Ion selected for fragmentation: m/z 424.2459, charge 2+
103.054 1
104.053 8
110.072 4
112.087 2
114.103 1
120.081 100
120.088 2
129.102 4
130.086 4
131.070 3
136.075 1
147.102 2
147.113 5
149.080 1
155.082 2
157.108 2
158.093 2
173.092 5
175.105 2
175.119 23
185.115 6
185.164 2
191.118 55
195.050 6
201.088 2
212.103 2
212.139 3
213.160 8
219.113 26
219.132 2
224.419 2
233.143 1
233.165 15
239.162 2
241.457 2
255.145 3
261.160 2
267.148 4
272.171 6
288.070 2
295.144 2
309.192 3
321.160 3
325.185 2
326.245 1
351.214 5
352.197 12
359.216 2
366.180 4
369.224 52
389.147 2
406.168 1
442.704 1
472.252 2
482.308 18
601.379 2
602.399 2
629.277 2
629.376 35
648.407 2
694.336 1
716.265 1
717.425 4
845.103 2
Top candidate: AFFIPPR [very high]
Modified residues: none; Molecular formula: C43H62N10O8; Theoretical neutral mass: 846.4752 Da; Precursor mass error: +2.4 ppm; Explained intensity: 76%; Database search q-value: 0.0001; Source protein: Fibrocystin-L (CHLRE_07g340450v5, A0A2K3DKH4); Residues: 392-398; Order not fixed by the main ion series: A1-F2
Peak annotations: 112.087 [immonium R-17] | 120.081 [immonium F] | 157.108 [y1-18] | 158.093 [y1-17] | 175.119 [y1] | 191.118 [a2] | 219.113 [b2] | 233.143 [y4-17(2+)] | 233.165 [int FI-28] | 255.145 [y2-17] | 261.160 [int FI] | 267.148 [int FF-28] | 272.171 [y2] | 295.144 [int FF] | 351.214 [y3-18] | 352.197 [y3-17] | 366.180 [b3] | 369.224 [y3] | 482.308 [y4] | 629.376 [y5]

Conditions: The sample comes from Chlamydomonas reinhardtii. The sample: strain: 21gr (CC-1690, mt+); genotype: wild type; material: cilia. enzyme=trypsin. Peptides were fragmented with HCD and the spectra were recorded on Q Exactive HF.